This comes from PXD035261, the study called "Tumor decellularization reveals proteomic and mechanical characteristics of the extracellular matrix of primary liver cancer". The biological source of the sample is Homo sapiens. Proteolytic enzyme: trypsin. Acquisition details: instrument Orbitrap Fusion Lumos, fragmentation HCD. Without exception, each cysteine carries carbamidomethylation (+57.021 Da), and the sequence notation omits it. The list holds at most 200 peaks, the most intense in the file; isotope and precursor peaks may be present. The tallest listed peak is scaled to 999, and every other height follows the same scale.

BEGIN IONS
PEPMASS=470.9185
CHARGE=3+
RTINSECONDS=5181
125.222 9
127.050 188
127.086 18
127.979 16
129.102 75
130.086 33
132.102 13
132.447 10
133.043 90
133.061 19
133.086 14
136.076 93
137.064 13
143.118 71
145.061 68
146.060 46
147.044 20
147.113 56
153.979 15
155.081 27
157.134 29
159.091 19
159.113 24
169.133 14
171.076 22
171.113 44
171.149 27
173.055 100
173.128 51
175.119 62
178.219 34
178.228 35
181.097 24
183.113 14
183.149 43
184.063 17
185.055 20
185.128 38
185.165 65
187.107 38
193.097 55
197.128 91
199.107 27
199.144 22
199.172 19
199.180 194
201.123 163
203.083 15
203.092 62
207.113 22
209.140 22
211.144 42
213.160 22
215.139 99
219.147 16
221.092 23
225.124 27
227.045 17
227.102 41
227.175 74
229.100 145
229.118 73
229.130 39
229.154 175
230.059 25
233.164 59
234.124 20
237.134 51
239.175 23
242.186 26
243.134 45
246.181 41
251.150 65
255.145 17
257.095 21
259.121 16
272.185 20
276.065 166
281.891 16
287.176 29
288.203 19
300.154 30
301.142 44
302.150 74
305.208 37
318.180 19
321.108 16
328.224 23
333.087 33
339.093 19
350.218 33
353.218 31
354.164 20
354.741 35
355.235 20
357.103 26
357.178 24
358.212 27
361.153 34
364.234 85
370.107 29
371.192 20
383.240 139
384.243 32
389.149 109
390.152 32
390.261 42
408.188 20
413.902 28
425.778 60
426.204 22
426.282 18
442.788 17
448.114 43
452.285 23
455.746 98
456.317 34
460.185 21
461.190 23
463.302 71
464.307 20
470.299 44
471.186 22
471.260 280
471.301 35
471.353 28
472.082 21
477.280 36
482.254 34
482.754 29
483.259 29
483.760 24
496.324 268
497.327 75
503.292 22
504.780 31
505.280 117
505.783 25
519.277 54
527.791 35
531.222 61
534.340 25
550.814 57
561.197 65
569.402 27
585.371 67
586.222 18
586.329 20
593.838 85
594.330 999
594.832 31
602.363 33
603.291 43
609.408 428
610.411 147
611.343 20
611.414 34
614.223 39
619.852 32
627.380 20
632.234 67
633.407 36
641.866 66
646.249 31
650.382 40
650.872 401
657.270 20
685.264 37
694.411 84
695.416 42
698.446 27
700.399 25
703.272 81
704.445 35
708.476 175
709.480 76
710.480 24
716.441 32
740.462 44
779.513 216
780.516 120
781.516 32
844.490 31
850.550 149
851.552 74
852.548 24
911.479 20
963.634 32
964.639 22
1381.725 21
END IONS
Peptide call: GDCDLAAVILHVK
Match probability: 99%
Competing matches: none close
Modifications: only the fixed ones | Molecular formula: C61H103N17O19S | Calculated monoisotopic mass: 1409.7337 Da | Mass error: -0.0 ppm | Explained intensity: 34% | Bond coverage: 11 of 12 | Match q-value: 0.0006 | Species: Homo sapiens | Observed mass: 1409.734 Da | Specificity: one end was not made by the enzyme | Residues the ladder does not order: G1-D2
Ions assigned: 129.102: y1-H2O | 130.086: y1-NH3 | 133.043: immonium C(cam) | 145.061: a2 | 147.113: y1 | 173.055: b2 | 229.154: y2-NH3 | 246.181: y2 | 300.154: int(DLA) | 305.208: y5++ | 333.087: b3 | 350.218: int(LHV) | 354.741: y6++ | 355.235: int(LAAV) | 364.234: int(ILH) | 371.192: int(DLAA) | 383.240: y3 | 384.243: y3 iso1 | 389.149: int(CDL) | 390.152: int(CDL) iso1 | 390.261: y7++ | 425.778: y8++ | 426.282: y8++ iso1 | 448.114: b4 | 460.185: int(CDLA) | 463.302: int(VILH) | 464.307: int(VILH) iso1 | 496.324: y4 | 497.327: y4 iso1 | 561.197: b5 | 609.408: y5 | 610.411: y5 iso1 | 611.414: y5 iso2 | 614.223: b6-H2O | 619.852: y11++ | 632.234: b6 | 685.264: b7-H2O | 703.272: b7 | 708.476: y6 | 709.480: y6 iso1 | 710.480: y6 iso2 | 779.513: y7 | 780.516: y7 iso1 | 781.516: y7 iso2 | 850.550: y8 | 851.552: y8 iso1 | 963.634: y9 | 964.639: y9 iso1